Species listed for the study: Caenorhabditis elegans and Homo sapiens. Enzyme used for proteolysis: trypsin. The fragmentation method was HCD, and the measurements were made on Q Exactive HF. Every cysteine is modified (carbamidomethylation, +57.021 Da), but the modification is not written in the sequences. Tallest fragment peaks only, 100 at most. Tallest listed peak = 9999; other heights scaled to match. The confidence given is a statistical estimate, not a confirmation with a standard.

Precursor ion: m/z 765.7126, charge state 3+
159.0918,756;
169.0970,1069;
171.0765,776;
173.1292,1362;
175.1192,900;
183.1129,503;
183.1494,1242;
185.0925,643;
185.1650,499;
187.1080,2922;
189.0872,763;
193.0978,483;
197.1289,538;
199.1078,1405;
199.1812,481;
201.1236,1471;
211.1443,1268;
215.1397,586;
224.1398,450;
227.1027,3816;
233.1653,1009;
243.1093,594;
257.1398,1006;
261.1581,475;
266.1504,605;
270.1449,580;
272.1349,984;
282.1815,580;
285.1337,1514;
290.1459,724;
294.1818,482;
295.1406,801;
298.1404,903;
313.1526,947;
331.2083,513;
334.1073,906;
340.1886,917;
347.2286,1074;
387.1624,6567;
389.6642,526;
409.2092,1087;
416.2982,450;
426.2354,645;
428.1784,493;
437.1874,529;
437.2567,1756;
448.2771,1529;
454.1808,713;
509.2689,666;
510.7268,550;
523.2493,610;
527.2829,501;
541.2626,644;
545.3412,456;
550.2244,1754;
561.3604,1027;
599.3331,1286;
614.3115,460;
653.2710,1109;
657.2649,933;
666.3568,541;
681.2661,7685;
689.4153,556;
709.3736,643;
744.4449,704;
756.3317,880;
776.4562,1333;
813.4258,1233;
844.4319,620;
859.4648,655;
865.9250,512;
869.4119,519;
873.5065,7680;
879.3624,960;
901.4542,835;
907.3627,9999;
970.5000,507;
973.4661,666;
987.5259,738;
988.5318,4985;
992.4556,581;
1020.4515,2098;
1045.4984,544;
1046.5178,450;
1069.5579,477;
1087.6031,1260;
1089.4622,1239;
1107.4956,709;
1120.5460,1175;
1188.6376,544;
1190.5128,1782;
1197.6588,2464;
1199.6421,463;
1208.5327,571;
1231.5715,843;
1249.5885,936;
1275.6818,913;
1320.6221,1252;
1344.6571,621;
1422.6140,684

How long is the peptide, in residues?
It has 20 residues.

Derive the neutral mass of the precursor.
2294.116 Da, i.e. (m/z − 1.00728) × 3.

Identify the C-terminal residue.
Lysine, written K.

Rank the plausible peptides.
RDN(+0.98)YMPEISTVDPSQLTSIK (prob. 0.99)

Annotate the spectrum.
171.0765 is int. ST-H2O, 173.1292 is int. IS-CO, 183.1129 is int. IS-H2O, 185.0925 is int. PS, 189.0872 is int. ST, 197.1289 is int. LT-H2O, 199.1078 is int. PE-CO, 201.1236 is int. IS, 215.1397 is int. LT, 227.1027 is int. PE, 272.1349 is b2, 295.1406 is int. PSQ-H2O, 313.1526 is int. PSQ, 340.1886 is int. PEI, 347.2286 is y3, 387.1624 is b3, 389.6642 is b6++, 426.2354 is int. PSQL, 428.1784 is int. DPSQ, 437.2567 is y8++, 448.2771 is y4, 454.1808 is b7++, 510.7268 is b8++, 527.2829 is int. PSQLT, 550.2244 is b4, 561.3604 is y5, 614.3115 is int. PSQLTS, 653.2710 is a5, 681.2661 is b5, 689.4153 is y6, 776.4562 is y7, 873.5065 is y8, 879.3624 is a7, 907.3627 is b7, 988.5318 is y9, 992.4556 is a8, 1020.4515 is b8, 1087.6031 is y10, 1089.4622 is b9-H2O, 1188.6376 is y11, 1190.5128 is b10-H2O, 1208.5327 is b10, 1275.6818 is y12, 1422.6140 is b12

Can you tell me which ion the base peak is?
m/z 907.3627 is labelled b7, which refers to the first 7 residues (RDNYMPE), charge 1+.

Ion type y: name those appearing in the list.
y3, y4, y5, y6, y7, y8, y9, y10, y11 and y12.